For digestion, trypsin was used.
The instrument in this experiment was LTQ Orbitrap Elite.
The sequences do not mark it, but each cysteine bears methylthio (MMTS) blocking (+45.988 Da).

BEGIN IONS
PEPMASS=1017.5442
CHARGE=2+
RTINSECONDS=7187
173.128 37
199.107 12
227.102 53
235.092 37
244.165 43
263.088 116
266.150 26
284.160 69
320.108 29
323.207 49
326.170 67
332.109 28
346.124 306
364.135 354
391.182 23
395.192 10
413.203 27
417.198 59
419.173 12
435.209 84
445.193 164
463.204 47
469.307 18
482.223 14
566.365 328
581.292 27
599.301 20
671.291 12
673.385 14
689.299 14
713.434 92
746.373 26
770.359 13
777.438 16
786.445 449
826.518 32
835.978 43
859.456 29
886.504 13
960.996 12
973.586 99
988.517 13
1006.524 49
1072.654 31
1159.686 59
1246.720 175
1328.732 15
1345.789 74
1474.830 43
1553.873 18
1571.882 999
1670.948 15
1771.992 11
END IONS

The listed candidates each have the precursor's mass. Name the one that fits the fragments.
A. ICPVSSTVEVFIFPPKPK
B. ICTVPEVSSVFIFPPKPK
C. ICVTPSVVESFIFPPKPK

B, i.e. ICTVPEVSSVFIFPPKPK. Matched b and y ions stand at 11 for A, 21 for B and 14 for C.

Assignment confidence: secure, 99%
Peak labels: 199.107 (internal PE-CO), 227.102 (internal PE), 235.092 (a_2), 244.165 (y_2), 263.088 (b_2), 323.207 (internal PPK), 326.170 (internal VPE), 346.124 (b_3-H2O), 364.135 (b_3), 413.203 (internal PEVS), 435.209 (a_4), 445.193 (b_4-H2O), 463.204 (b_4), 566.365 (y_5), 599.301 (internal PEVSSV), 671.291 (b_6-H2O), 689.299 (b_6), 713.434 (y_6), 770.359 (b_7-H2O), 777.438 (y_14-H2O++), 786.445 (y_14++), 826.518 (y_7), 835.978 (y_15++), 886.504 (y_16++), 960.996 (y_17++), 973.586 (y_8), 1072.654 (y_9), 1159.686 (y_10), 1246.720 (y_11), 1345.789 (y_12), 1474.830 (y_13), 1553.873 (y_14-H2O), 1571.882 (y_14), 1670.948 (y_15), 1771.992 (y_16)